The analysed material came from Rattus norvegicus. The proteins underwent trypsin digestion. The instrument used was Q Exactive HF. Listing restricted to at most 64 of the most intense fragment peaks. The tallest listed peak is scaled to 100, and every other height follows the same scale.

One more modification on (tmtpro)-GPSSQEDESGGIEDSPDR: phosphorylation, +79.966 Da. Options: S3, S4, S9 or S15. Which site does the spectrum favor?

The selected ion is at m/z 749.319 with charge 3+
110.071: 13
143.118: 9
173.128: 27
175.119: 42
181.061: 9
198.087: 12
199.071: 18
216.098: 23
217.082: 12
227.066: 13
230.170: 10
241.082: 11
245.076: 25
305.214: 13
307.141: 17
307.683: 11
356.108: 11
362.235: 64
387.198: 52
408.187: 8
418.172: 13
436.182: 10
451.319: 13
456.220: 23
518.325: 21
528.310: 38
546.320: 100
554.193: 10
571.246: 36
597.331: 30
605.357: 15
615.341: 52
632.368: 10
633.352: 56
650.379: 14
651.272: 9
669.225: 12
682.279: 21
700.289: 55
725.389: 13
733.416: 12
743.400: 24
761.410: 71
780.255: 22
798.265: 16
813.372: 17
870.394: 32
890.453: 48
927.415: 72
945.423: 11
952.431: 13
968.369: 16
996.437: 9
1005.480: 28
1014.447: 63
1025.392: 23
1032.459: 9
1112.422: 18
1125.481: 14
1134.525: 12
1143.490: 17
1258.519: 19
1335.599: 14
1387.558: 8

The modification must be on S15, not on S9, to fit y6 at 798.265, y8 at 968.369 and y9 at 1025.392. The observation of b4 at 633.352, b5 at 761.410 and b6 at 890.453 is consistent with S15 and inconsistent with S4. The signal assigned to b3 at 546.320, b4 at 633.352 and b5 at 761.410 is compatible with S15 and not with S3. The site is S15, and the peptide is written (tmtpro)-GPSSQEDESGGIEDS(ph)PDR.

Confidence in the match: 99%
Explained peaks: y1 (175.119), SQ-H2O internal (198.087), ES-H2O internal (199.071), SQ internal (216.098), ES internal (217.082), ED-H2O internal (227.066), ED internal (245.076), intact tag (305.214), b1 (362.235), y3 (387.198), y4-H3PO4 (456.220), a3 (518.325), b3-H2O (528.310), b3 (546.320), y4 (554.193), y5-H3PO4 (571.246), a4 (605.357), b4-H2O (615.341), b4 (633.352), y5 (669.225), y6-H3PO4 (700.289), a5 (733.416), b5-H2O (743.400), b5 (761.410), y6-H2O (780.255), y6 (798.265), y7-H3PO4 (813.372), y8-H3PO4 (870.394), b6 (890.453), y9-H3PO4 (927.415), y8 (968.369), b7 (1005.480), y10-H3PO4 (1014.447), y9 (1025.392), y10 (1112.422), b8 (1134.525), y11-H3PO4 (1143.490), y12-H3PO4 (1258.519), b11 (1335.599), y13-H3PO4 (1387.558)